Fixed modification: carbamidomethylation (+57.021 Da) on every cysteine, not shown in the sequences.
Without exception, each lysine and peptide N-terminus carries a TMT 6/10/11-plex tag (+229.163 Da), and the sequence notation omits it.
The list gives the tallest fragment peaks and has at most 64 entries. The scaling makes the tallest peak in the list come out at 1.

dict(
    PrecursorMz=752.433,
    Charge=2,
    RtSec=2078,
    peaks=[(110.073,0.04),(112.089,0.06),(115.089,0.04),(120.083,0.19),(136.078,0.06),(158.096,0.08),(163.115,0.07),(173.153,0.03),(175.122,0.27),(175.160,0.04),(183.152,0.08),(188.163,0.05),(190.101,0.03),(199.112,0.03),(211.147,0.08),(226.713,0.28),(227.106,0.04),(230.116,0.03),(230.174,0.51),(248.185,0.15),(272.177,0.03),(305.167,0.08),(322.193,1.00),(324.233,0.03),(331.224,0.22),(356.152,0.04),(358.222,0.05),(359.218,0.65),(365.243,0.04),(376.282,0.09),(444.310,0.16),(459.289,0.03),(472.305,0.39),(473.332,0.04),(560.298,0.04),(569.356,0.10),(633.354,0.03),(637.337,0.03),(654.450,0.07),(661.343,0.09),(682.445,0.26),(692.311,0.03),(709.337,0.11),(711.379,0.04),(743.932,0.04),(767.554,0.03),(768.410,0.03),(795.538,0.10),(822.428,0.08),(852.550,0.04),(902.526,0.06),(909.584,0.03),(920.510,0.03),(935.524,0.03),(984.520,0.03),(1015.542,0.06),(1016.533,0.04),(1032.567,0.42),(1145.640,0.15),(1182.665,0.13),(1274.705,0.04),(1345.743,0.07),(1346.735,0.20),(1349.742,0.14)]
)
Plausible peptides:
  ELPIIGGTGDFR - 99%
Chemical formula: C65[13C]4H111N16[15N]O20
Theoretical neutral mass: 1502.8296 Da
Share of listed intensity explained: 73%
Neutral mass: 1502.851 Da
Residues the ladder does not order: T8-D10
Annotated peaks: [(112.089, "imm R-17"), (120.083, "imm F"), (158.096, "y1-17"), (175.122, "y1"), (183.152, "internal-LP-28"), (211.147, "internal-LP"), (230.174, "whole tag"), (305.167, "y2-17"), (322.193, "y2"), (324.233, "internal-LPI"), (331.224, "a1"), (359.218, "b1"), (444.310, "a2"), (472.305, "b2"), (569.356, "b3"), (654.450, "a4"), (682.445, "b4"), (692.311, "y7-17"), (709.337, "y7"), (743.932, "precursor-17^2+"), (795.538, "b5"), (822.428, "y8"), (852.550, "b6"), (909.584, "b7"), (935.524, "y9"), (1015.542, "y10-17"), (1016.533, "y10-17 isotope"), (1032.567, "y10"), (1145.640, "y11"), (1182.665, "b10")]

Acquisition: In terms of species, the sample is from Arabidopsis thaliana. Experimental condition: material: whole seedlings. For digestion, trypsin was used. Which instrument and fragmentation? Q Exactive and HCD.